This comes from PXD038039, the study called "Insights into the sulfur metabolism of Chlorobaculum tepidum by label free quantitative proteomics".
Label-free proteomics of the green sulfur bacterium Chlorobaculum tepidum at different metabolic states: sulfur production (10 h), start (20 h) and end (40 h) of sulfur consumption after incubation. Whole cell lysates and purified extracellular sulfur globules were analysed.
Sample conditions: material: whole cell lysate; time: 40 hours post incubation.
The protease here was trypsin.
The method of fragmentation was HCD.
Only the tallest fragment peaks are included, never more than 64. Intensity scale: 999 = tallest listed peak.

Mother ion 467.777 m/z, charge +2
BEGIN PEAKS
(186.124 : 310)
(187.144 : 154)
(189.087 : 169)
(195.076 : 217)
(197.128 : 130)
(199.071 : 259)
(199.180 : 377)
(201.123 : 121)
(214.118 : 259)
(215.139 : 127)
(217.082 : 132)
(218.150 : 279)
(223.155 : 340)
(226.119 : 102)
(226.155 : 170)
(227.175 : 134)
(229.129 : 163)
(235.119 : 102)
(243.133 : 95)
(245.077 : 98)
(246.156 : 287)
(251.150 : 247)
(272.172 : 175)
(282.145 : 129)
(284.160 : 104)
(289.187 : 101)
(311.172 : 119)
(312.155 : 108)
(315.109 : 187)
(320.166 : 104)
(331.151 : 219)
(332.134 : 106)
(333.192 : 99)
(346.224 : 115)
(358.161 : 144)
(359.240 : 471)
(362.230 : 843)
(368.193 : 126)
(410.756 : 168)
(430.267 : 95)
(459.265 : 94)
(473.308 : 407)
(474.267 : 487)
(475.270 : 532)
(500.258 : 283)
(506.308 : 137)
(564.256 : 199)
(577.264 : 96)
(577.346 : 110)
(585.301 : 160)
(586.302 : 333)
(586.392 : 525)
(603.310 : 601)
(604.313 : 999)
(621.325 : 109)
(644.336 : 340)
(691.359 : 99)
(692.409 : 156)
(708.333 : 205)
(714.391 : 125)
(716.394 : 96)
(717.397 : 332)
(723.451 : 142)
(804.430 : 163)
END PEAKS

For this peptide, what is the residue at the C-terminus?
Lysine (K)

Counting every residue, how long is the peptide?
Peptide length = 9 residues.

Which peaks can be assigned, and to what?
| m/z | ion |
|---|---|
| 218.150 | y2 +AK |
| 289.187 | y3 +A |
| 473.308 | y5 +LA |
| 586.392 | y6 +I |
| 723.451 | y7 +H |
| 362.230 | y7^2+ |
| 410.756 | y8^2+ +P |
| 201.123 | y2-NH3 |
| 195.076 | b2-NH3 |
| 331.151 | b3-H2O |
| 332.134 | b3-NH3 |
| 459.265 | parent-NH3^2+ |
| 214.118 | internal AAA |

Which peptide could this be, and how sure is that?
NPHILAAAK
Estimated confidence: very strong

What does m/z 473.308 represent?
The signal at m/z 473.308 corresponds to y5, namely the last 5 residues (LAAAK), charge 1+.

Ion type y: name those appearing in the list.
y2, y3, y5, y6, y7 and y8.

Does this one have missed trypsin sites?
No.

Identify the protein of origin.
Histidinol dehydrogenase (hisD, Q8KEY6), residues 166 to 174.